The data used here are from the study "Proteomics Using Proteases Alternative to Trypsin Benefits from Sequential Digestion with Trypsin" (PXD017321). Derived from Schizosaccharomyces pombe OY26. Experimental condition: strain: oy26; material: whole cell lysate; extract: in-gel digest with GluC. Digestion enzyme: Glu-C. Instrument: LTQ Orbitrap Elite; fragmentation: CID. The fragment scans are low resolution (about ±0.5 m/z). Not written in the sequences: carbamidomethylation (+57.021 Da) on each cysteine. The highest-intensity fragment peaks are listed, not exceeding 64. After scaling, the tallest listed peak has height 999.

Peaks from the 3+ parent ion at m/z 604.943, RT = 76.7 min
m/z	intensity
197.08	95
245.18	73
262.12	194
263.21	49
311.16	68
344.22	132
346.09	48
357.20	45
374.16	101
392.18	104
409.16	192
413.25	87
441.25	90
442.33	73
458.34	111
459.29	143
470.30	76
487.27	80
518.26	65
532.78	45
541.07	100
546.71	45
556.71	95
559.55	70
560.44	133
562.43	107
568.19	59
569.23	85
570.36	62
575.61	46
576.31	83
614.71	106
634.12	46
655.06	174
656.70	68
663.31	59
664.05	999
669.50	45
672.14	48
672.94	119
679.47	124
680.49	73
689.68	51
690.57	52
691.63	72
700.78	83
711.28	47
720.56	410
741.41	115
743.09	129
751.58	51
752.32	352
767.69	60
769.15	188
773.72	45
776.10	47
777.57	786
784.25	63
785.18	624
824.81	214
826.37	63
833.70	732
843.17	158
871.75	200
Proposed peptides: {"AGMNIVRMNFSHGSYE": "very high"}
Calculated mass: 1811.8083 Da
Source protein: Pyruvate kinase (pyk1, Q10208)
Organism: Schizosaccharomyces pombe
Observed mass: 1811.807 Da
Stretches of unproven order: R7-N9, F10-S14
Fragment annotation: y2 = 311.16; y7 = 826.37; y10²⁺ = 614.71; y11²⁺ = 664.05; y12²⁺ = 720.56; y13²⁺ = 777.57; y14²⁺ = 843.17; y14³⁺ = 562.43; y15²⁺ = 871.75; b4 = 374.16; b5 = 487.27; b14²⁺ = 752.32; b15²⁺ = 833.70; b4-NH3 = 357.20; b6-NH3 = 569.23; b14-H2O²⁺ = 743.09